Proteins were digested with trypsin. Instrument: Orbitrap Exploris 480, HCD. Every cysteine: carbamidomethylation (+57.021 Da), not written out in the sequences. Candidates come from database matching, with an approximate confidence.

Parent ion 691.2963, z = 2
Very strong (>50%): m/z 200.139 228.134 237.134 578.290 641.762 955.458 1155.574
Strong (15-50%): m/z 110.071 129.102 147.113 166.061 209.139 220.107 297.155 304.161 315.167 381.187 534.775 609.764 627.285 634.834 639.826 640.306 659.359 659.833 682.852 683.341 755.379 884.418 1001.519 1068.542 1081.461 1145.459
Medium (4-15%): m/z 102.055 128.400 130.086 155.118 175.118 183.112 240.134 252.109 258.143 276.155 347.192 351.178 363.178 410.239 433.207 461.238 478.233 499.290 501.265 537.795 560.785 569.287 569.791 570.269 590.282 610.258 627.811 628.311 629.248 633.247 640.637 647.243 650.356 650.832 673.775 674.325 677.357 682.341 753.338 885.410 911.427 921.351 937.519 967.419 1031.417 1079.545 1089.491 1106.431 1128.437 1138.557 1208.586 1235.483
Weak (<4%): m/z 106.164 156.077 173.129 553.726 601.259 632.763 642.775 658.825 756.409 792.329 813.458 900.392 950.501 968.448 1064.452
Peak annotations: 147.11 (y1 +K), 276.16 (y2 +E), 347.19 (y3 +A), 461.24 (y4 +N), 590.28 (y5 +E), 753.34 (y6 +Y), 1031.42 (y8 +MM[Oxidation]), 1145.46 (y9 +N), 641.76 (y10^2 +H), 237.13 (b2 +VH), 351.18 (b3 +N), 629.25 (b5 +MM[Oxidation]), 921.35 (b7 +YE), 1106.43 (b9 +NA), 553.73 (b9^2), 1235.48 (b10 +E), 129.10 (y1-H2O), 130.09 (y1-NH3), 258.14 (y2-H2O), 967.42 (y8-CH4SO), 1081.46 (y9-CH4SO), 1128.44 (y9-NH3), 609.76 (y10-CH4SO^2), 632.76 (y10-H2O^2), 633.25 (y10-NH3^2), 209.14 (a2), 601.26 (a5), 102.06 (Imm-E), 110.07 (Imm-H)
Call: VHNMM[Oxidation]YENAEK 65%; else VHNM[Oxidation]MYENAEK 35%
The site of the modification is ambiguous.
Precursor neutral mass: 1380.578 Da
Another precursor seems to contribute: NISIAEKGHEER, 2+, precursor 691.85. Ions: 175.12 (y1), 228.13 (b2), 304.16 (y2), 315.17 (b3), 433.21 (y3), 499.29 (b5), 627.29 (y5), 755.38 (y6), 884.42 (y7), 950.50 (b9), 955.46 (y8), 1068.54 (y9), 1079.55 (b10), 1155.57 (y10), 1208.59 (b11)